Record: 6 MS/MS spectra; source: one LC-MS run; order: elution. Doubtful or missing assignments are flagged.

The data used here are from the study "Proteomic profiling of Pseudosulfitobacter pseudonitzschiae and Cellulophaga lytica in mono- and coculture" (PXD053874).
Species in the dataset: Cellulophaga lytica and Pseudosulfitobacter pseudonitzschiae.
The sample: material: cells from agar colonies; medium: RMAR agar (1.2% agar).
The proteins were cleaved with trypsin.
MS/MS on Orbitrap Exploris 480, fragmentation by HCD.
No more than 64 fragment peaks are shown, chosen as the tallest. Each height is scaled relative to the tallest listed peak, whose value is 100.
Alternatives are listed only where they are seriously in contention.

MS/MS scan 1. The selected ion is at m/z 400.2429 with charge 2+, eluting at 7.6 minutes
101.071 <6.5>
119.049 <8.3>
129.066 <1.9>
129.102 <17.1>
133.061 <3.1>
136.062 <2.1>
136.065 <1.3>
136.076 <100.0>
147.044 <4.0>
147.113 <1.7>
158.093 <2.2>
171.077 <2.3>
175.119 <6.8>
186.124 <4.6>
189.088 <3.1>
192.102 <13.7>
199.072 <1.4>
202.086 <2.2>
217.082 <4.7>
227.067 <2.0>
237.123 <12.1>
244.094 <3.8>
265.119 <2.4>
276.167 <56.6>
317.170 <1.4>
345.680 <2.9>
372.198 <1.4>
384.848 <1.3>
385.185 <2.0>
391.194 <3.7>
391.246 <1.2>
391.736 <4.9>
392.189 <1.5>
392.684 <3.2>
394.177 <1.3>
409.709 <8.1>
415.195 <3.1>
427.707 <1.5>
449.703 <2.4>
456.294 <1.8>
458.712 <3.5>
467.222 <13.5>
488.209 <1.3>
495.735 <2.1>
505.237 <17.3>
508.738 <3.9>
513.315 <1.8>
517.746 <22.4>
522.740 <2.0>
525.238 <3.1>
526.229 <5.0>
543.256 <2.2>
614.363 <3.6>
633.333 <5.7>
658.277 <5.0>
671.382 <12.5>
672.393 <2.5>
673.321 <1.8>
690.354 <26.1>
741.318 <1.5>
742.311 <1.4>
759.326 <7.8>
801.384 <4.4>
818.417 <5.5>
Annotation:
y1 +R	175.119
y4 +PAL	456.294
y5 +G	513.315
y6 +T	614.363
y7 +G	671.382
b2 +KG	186.124
y1-NH3	158.093
Candidate: KGTGPALR (fairly high, 90%)

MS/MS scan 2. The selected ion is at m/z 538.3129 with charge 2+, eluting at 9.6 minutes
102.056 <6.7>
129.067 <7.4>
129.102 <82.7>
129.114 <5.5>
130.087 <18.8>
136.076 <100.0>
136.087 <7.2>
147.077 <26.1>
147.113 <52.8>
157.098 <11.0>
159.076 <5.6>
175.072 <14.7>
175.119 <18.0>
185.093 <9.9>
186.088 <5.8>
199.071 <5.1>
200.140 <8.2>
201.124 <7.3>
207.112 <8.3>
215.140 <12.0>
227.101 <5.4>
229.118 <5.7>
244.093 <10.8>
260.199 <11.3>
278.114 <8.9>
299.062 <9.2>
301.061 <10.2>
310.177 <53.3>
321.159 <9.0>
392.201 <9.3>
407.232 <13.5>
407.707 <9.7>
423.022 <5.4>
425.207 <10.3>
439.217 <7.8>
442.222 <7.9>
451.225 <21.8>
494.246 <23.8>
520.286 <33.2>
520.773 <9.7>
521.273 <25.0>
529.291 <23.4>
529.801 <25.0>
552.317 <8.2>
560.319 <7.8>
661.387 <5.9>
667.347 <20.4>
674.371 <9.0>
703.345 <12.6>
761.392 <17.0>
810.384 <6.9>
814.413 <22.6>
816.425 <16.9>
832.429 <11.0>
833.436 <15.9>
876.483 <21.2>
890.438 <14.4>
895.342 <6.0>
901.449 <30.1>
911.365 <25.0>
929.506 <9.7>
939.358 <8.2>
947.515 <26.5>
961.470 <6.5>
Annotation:
y1 +K	147.113
y2 +L	260.199
y8	876.483
y9 +A	947.515
b2 +KA	200.140
b7	703.345
b8 +L	816.425
b9 +L	929.506
y1-H2O	129.102
y1-NH3	130.087
precursor-NH3²⁺	529.801
Candidate: KATSNSNLLK (medium, 70%)
Probable second peptide in the scan: SSSFDNKYK (2+), giving b2 175.072, y2 310.177, y4 552.317, y5 667.347, y6 814.413, y7 901.449

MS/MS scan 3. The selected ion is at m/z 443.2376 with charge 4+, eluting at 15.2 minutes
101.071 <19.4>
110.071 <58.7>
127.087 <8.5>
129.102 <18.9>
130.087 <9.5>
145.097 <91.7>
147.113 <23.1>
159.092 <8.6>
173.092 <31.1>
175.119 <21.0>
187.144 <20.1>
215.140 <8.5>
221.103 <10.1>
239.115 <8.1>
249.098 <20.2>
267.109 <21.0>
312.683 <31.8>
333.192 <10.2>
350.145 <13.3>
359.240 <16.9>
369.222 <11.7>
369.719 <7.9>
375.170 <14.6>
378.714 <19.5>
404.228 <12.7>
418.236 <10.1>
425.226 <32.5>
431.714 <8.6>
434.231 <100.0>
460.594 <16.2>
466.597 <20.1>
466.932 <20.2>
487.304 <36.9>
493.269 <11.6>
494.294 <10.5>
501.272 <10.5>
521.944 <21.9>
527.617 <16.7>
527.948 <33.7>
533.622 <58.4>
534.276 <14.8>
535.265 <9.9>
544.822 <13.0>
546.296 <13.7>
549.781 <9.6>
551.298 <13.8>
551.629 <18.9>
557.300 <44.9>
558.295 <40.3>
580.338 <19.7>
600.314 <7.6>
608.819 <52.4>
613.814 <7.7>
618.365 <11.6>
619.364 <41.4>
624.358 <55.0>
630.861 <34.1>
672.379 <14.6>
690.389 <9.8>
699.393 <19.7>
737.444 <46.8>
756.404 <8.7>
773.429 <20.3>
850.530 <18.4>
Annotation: -
Candidate: not identified

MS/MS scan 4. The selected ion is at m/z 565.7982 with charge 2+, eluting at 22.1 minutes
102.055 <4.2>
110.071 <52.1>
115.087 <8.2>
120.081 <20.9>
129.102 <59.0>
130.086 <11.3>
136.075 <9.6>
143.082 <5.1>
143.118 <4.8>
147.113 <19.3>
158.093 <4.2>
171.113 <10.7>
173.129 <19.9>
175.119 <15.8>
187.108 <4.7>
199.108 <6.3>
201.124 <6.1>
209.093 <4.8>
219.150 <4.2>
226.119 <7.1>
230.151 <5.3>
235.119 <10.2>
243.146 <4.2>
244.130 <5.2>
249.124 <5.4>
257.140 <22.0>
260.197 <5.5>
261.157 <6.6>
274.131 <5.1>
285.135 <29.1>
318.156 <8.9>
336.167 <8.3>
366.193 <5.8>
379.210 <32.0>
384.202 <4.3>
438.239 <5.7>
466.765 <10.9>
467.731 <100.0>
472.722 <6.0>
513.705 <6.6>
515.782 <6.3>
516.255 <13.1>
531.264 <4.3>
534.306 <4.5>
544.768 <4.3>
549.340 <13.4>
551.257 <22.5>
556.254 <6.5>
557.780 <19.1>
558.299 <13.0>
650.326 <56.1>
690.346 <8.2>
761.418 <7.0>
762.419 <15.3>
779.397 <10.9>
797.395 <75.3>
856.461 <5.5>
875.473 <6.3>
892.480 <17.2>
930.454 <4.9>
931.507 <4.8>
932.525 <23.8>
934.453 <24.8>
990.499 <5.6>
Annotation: -
Candidate: unassigned

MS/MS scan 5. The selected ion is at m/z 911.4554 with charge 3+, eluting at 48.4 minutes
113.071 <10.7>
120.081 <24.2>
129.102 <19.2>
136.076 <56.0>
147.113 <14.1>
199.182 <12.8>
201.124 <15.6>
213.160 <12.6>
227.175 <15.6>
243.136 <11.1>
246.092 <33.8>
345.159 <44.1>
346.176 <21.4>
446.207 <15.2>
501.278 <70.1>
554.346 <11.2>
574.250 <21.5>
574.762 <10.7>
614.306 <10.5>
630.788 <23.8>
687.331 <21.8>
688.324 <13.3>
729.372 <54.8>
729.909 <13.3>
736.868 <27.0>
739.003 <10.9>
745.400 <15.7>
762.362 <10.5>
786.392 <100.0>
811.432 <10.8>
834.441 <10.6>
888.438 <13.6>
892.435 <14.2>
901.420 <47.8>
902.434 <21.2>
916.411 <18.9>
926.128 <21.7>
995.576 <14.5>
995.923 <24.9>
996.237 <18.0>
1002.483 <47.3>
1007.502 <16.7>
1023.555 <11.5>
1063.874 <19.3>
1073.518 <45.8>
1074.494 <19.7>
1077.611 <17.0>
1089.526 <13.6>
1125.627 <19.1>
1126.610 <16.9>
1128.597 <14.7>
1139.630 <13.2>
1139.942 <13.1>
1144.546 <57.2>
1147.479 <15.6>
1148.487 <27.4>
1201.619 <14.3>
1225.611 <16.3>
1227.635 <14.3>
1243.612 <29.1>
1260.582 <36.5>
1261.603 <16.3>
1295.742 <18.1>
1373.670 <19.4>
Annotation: -
Candidate: not identified

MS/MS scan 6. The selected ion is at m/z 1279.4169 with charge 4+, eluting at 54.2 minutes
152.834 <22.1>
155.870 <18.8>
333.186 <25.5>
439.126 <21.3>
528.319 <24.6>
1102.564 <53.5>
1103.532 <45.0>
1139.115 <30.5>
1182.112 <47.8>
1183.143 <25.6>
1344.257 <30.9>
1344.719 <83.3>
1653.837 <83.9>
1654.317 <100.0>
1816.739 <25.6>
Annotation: -
Candidate: unidentified